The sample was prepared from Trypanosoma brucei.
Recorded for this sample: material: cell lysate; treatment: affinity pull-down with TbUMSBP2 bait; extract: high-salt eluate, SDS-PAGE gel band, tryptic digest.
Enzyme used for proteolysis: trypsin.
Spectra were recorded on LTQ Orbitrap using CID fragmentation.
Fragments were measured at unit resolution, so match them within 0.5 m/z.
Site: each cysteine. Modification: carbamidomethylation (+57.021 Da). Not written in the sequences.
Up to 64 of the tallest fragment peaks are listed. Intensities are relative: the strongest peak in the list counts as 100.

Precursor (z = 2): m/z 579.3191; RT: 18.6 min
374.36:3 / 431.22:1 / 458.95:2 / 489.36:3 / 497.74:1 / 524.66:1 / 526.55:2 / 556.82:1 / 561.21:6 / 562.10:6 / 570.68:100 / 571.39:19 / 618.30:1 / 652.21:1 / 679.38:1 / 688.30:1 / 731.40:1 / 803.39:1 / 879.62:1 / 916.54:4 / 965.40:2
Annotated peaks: 374.36 y3; 489.36 y4; 916.54 y8; 570.68 p-H2O++
Proposed sequence: QIGQLEDAKR [99%]
Modifications: none; Molecular formula: C48H84N16O17; Theoretical neutral mass: 1156.6200 Da; Mass error: +3.1 ppm; Explained intensity: 68%; Source protein: Nuclear segregation protein (Tb10.61.2670, Q388I7); Protein's organism: Trypanosoma brucei; Measured neutral mass: 1156.624 Da